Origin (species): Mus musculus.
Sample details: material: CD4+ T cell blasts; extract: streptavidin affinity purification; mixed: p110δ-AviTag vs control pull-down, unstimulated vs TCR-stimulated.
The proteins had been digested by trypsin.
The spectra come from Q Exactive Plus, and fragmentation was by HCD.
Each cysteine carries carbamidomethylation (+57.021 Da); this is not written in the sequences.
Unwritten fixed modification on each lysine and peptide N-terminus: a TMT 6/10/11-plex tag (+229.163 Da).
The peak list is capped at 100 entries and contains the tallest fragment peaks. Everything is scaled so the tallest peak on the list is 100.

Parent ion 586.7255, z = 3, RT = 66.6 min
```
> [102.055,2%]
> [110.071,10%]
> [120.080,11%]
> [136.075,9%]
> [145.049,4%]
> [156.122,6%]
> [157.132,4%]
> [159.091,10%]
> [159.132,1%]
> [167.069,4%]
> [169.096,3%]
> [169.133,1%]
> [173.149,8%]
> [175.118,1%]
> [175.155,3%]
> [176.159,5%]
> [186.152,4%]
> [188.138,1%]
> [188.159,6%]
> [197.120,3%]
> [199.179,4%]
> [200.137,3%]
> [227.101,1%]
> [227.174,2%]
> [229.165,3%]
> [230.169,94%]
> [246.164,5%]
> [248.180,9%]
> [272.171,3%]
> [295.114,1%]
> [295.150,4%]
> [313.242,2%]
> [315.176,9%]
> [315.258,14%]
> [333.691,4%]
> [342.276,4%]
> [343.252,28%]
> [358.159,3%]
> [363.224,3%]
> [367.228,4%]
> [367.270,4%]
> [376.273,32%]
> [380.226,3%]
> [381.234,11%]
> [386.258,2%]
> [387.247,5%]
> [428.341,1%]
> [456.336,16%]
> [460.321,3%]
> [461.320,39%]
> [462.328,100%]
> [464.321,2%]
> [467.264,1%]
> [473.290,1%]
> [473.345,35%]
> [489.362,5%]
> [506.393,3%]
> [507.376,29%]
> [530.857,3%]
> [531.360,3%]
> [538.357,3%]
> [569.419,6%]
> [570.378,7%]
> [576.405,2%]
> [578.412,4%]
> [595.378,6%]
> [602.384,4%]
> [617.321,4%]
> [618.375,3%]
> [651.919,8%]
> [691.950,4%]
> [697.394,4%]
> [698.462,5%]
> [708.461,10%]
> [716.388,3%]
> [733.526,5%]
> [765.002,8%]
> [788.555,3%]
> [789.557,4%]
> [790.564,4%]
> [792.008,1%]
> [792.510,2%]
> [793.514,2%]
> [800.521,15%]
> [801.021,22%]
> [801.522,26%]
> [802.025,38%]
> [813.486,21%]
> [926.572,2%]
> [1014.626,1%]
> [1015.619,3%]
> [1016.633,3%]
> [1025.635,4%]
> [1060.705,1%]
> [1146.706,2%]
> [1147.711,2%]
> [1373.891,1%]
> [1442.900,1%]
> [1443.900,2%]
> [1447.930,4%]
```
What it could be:
#1 LLLEDLVKK (prob. 99%)
Mods: only the fixed ones | Calculated mass: 1757.1635 Da | Precursor error: -5.0 ppm | Explained intensity: 36% | From protein: Acetyl-CoA carboxylase 1 (Acaca, Q5SWU9) | Position in protein: 2221-2229 | Taxon: Mus musculus | Order not shown by the fragments: none
Assignments: 230.17 = cleaved tag | 473.35 = y4++ | 376.27 = y1+ | 343.25 = b1+ | 813.49 = b5+ | 456.34 = b2+ | 315.26 = a1+ | 708.46 = y8++ | 651.92 = y7++ | 569.42 = b3+ | 595.38 = y6++ | 698.46 = b4+ | 733.53 = y2+ | 691.95 = b8++ | 1025.64 = b7+ | 367.27 = y2++ | 531.36 = y5++ iso1 | 530.86 = y5++ | 358.16 = internal-LED | 102.06 = imm(E) | 926.57 = b6+ | 1060.71 = y5+ | 428.34 = a2+